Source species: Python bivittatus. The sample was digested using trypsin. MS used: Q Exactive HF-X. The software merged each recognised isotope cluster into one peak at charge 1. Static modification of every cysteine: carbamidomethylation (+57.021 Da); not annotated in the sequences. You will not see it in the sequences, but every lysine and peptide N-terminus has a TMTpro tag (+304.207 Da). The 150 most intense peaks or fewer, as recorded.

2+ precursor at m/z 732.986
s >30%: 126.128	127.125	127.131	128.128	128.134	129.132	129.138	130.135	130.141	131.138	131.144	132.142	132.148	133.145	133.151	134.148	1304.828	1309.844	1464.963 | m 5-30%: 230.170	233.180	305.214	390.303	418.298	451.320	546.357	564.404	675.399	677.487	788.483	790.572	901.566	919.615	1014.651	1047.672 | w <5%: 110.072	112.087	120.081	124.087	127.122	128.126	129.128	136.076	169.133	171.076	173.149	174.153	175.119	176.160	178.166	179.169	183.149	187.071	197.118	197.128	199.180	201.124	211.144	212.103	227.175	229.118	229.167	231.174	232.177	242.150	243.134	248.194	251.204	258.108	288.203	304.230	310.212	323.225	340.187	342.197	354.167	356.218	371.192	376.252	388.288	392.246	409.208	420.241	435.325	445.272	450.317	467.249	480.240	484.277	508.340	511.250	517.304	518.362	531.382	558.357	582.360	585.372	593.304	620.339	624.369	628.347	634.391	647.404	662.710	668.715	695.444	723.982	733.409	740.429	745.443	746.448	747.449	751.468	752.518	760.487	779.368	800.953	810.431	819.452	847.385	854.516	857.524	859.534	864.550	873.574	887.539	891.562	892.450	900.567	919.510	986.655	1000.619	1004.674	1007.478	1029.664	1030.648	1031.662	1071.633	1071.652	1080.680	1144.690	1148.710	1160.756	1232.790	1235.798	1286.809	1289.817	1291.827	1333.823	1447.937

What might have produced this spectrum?
LQELLLK
Posterior probability: 99%
Competing matches: -

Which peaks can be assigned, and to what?
reporter = 126.128, reporter = 127.122, reporter = 127.125, reporter = 127.131, reporter = 128.126, reporter = 128.128, reporter = 128.134, reporter = 129.128, reporter = 129.132, reporter = 129.138, reporter = 130.135, reporter = 130.141, reporter = 131.138, reporter = 131.144, reporter = 132.142, reporter = 132.148, reporter = 133.145, reporter = 133.151, reporter = 134.148, int LL-CO = 199.180, int LL = 227.175, int EL = 243.134, int QE = 258.108, cleaved tag = 305.214, int ELL = 356.218, int QEL = 371.192, a1 = 390.303, b1 = 418.298, y1 = 451.320, int QELL = 484.277, a2 = 518.362, b2 = 546.357, y2 = 564.404, a3 = 647.404, b3 = 675.399, y3 = 677.487, precursor-H2O++ = 723.982, a4 = 760.487, b4 = 788.483, y4 = 790.572, a5 = 873.574, b5 = 901.566, y5 = 919.615, a6 = 986.655, b6 = 1014.651, y6-H2O = 1029.664, y6-NH3 = 1030.648, y6-NH3 iso1 = 1031.662, y6 = 1047.672, precursor = 1464.963

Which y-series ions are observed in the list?
y1, y2, y3, y4, y5 and y6.

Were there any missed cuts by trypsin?
No missed cleavages.